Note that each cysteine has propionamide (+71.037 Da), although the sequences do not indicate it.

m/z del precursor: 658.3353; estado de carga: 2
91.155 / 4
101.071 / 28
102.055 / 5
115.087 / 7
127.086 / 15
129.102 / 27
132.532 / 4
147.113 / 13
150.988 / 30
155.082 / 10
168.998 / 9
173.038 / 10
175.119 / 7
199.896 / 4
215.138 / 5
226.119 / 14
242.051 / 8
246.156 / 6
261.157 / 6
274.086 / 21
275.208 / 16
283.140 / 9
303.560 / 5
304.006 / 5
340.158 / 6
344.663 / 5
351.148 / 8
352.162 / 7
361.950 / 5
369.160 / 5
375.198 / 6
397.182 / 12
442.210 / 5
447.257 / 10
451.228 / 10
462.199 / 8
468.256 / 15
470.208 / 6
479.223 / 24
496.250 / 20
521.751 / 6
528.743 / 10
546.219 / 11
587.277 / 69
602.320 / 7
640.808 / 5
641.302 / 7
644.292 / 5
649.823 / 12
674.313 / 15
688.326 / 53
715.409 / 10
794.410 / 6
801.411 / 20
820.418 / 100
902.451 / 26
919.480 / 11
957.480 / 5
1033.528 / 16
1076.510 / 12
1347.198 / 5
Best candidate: GPQNVPFEGDKK
Confidence: 0.99
Formula: C58H90N16O19
Explained intensity: 45%
Cleavages seen: 7 of 11
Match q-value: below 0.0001
From protein: 6-phosphogluconate dehydrogenase, decarboxylating (PGD, A0A3S5ZPM3)
Observed mass: 1314.656 Da
Residues whose order the peaks leave open: G1-P2, P6-E8, G9-D10
Peak labels:
  101.07 imm. Q
  102.06 imm. E
  127.09 a2
  129.10 y1-18
  147.11 y1
  155.08 b2
  275.21 y2
  283.14 b3
  340.16 PQN internal
  397.18 b4
  447.26 y4
  468.26 a5
  479.22 b5-17
  496.25 b5
  546.22 PFEGD internal
  649.82 precursor-17(2+)
  674.31 PFEGDK internal
  820.42 y7
  919.48 y8
  1033.53 y9

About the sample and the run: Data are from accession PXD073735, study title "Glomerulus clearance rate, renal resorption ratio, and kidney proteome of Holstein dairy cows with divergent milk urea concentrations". Derived from Bos taurus. Conditions of this sample: strain: German Holstein; material: kidney cortex and medulla; medium: total mixed ration, 15% crude protein. Digestion: trypsin. The experiment used Q Exactive HF as its mass spectrometer.